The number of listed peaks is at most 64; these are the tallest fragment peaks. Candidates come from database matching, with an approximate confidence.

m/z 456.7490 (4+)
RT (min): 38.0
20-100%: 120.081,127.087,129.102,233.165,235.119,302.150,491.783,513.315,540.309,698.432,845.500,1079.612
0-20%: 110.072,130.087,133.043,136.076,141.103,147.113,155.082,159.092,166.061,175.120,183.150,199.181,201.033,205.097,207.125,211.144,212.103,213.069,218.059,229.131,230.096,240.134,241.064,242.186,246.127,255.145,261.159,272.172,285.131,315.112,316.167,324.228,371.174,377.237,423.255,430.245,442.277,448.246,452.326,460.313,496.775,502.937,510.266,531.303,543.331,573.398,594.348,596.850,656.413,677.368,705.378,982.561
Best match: FIGPGC[+57.0215]LPHFKAGLPRG
Confidence in the match: near certain
Modified residues: carbamidomethylation on C6
Formula: C85H130N24O19S
Monoisotopic mass: 1822.9665 Da
Mass error: +0.2 ppm
Observed mass: 1822.967 Da
Stretches of unproven order: F1-I2, G5-C6, K11-G13, L14-G17
Fragment ions:
110.072  Imm-H
120.081  Imm-F
127.087  int. GP-28
133.043  Imm-C(cam)
155.082  int. GP
183.150  int. LP-28
207.125  int. PH-28
211.144  int. LP
212.103  int. GPG
218.059  int. GC[+57.0215]
233.165  a(2)
235.119  int. PH
261.159  b(2)
315.112  int. PGC[+57.0215]
371.174  int. C[+57.0215]LP
423.255  y(8)(2+)
442.277  y(4)
491.783  y(9)(2+)
502.937  y(14)(3+)
540.309  y(10)(2+)
596.850  y(11)(2+)
698.432  y(7)
705.378  y(13)(2+)
845.500  y(8)
982.561  y(9)
1079.612  y(10)

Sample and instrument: Derived from Homo sapiens. Conditions of this sample: material: ejaculated spermatozoa. MS2 fragmentation method: HCD.